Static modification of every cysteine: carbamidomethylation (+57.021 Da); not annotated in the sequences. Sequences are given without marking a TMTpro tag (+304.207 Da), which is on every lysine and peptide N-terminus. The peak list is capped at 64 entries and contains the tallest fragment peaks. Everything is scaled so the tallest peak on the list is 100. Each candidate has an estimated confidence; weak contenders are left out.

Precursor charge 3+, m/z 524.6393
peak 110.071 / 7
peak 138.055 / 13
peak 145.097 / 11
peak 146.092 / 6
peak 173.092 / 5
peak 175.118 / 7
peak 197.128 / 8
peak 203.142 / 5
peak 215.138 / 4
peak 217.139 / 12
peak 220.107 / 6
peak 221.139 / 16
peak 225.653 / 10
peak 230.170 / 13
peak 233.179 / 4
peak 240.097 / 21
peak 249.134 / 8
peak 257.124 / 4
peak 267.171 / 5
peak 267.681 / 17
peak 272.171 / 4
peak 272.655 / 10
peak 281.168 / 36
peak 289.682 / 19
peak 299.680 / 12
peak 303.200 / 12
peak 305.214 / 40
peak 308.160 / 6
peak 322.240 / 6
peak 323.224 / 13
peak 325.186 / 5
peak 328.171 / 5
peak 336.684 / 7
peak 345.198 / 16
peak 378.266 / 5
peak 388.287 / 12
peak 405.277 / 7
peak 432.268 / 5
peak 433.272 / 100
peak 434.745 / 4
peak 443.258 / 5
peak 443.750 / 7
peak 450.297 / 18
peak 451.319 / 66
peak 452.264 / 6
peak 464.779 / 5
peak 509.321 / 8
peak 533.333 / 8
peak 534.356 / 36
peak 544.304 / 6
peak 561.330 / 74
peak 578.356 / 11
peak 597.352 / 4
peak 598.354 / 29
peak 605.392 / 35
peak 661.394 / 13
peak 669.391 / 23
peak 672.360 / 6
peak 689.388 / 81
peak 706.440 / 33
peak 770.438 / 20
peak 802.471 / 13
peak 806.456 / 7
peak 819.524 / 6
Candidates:
#1 QQQLTAM(+15.99)K [confident, 99%]
Molecular formula: C55[13C]14H120N14[15N]4O20S
Mass error: -2.4 ppm
Explained intensity: 64%
Stretches of unproven order: none
Identified fragments: b1 at 433.27; b3 at 689.39; b2 at 561.33; y1 at 451.32; whole tag at 305.21; y2-CH4SO at 534.36; y3-CH4SO at 605.39; y4-CH4SO at 706.44; y2 at 598.35; y3 at 669.39; y4 at 770.44; y2-CH4SO(2+) at 267.68; a3 at 661.39; b4 at 802.47; y2(2+) at 299.68; int TA-CO at 145.10; int LT-H2O at 197.13; a2 at 533.33; a1 at 405.28; b3-NH3 at 672.36; y5-CH4SO at 819.52; b2-NH3 at 544.30; int TA at 173.09; int LT at 215.14; int QQ at 257.12

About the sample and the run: Species: Homo sapiens. The peptides result from digestion with trypsin. Fragmentation by HCD; spectra measured on Orbitrap Exploris 480.